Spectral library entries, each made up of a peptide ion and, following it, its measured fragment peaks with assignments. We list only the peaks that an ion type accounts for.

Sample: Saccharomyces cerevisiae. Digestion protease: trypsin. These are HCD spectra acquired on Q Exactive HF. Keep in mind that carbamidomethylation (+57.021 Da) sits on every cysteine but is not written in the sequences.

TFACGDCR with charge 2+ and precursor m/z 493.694
74.061 16 a1
112.087 10 Imm-R-17
120.081 43 Imm-F
129.113 5 Imm-R
133.044 8 Imm-C(cam)
158.094 8 y1-17
175.119 29 y1
221.129 100 a2
249.124 15 b2
318.123 10 y2-17
333.086 6 internal-CGD
335.149 50 y2
507.197 8 y4
667.233 14 y5
738.267 26 y6
Confidence in the match: 99%

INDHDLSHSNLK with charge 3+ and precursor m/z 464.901
101.108 4 Imm-K
110.072 99 Imm-H
129.102 100 y1-18
130.086 34 y1-17
147.113 36 y1
200.139 6 a2
260.196 9 y2
368.119 8 internal-DHD
374.239 5 y3
452.226 6 internal-HSNL
461.274 15 y4
595.245 7 b5
598.328 7 y5
685.358 6 y6
798.442 5 y7
913.470 7 y8
Confidence in the match: 99%

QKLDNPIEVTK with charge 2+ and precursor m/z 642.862
101.071 13 a1
102.055 7 Imm-E
129.102 100 y1-18
130.086 23 y1-17
147.113 31 y1
201.124 7 internal-VT
230.150 10 y2-18
239.150 35 b2-18
240.134 32 b2-17
248.161 32 y2
340.187 20 internal-PIE
347.229 15 y3
353.219 9 b3-17
370.245 7 b3
454.230 8 internal-NPIE
458.263 4 y4-18
460.747 5 b8-18^2
467.261 6 b4-18
468.244 16 b4-17
476.271 18 y4
581.299 6 b5-18
582.289 8 b5-17
686.408 31 y6
791.439 4 b7-18
800.448 15 y7
915.481 18 y8
920.479 9 b8-18
1019.547 6 b9-18
1028.561 20 y9
Confidence in the match: 99%